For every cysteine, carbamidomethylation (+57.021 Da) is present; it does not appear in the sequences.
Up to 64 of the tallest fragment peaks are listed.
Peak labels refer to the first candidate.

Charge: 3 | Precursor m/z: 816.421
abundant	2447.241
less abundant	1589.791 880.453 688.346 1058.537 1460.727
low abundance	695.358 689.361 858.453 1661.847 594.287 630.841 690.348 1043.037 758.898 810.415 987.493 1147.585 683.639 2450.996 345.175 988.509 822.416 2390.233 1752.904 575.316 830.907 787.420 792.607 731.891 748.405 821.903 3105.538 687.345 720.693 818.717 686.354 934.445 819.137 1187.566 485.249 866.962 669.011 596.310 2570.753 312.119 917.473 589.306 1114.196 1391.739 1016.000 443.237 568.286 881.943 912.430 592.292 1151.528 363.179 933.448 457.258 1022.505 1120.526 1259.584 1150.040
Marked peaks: 345.175: y3-H2O, 363.179: y3, 485.249: y9-H2O^2+, 568.286: PHVSF internal, 594.287: y11^2+, 630.841: b10^2+, 686.354: b11-H2O^2+, 688.346: y6, 695.358: b11^2+, 787.420: y7, 810.415: p-H2O^3+, 821.903: b14-H2O^2+, 822.416: b14-NH3^2+, 830.907: b14^2+, 858.453: y8, 880.453: b15^2+, 933.448: b8, 987.493: y9, 1043.037: b18^2+, 1058.537: y10, 1147.585: b9, 1187.566: y11, 1460.727: b12, 1589.791: b13, 2447.241: p
Ranked matches:
  EHPHVSFVK(+86.04)LEAEAVPEVSEK - 0.40
  other - 0.60
Neutral mass: 2446.241 Da

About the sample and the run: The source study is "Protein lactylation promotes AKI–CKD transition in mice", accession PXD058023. Organism: Mus musculus. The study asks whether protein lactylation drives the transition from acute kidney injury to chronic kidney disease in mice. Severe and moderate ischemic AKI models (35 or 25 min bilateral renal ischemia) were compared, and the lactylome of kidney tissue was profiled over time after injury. Sample conditions: material: kidney. Proteolytic enzyme: trypsin. Run on timsTOF Pro. Fragment peaks have been charge-reduced to 1+ wherever their charge could be determined.